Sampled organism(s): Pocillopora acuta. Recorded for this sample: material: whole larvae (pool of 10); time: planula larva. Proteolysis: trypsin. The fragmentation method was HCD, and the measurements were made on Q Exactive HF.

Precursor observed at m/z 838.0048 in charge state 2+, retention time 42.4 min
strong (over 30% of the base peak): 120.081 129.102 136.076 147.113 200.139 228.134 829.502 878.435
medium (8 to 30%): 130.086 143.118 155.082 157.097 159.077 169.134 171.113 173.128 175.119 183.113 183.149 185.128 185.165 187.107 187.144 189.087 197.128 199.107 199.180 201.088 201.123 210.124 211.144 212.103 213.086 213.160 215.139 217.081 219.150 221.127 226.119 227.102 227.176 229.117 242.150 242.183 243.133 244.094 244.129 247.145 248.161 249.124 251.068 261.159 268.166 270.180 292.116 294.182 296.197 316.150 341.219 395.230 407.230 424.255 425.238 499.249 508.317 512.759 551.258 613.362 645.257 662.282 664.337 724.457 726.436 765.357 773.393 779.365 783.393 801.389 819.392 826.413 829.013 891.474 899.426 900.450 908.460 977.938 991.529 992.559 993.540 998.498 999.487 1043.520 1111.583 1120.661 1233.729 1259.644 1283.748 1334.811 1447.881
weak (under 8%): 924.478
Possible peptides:
* QVLTLKEELLLFTK (confident)
Chemical formula: C79H135N17O22; Intensity explained: 34%; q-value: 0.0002
Peaks accounted for: {"129.102": "y1-H2O", "120.081": "Imm-F", "200.139": "a2", "228.134": "b2", "829.502": "precursor-NH3++", "147.113": "y1", "248.161": "y2", "395.230": "y3", "130.086": "y1-NH3", "992.559": "y8", "1120.661": "y9", "829.013": "precursor-H2O++", "1447.881": "y12", "508.317": "y4", "341.219": "b3", "1334.811": "y11", "210.124": "b2-H2O", "425.238": "b4-NH3", "1233.729": "y10", "424.255": "b4-H2O"}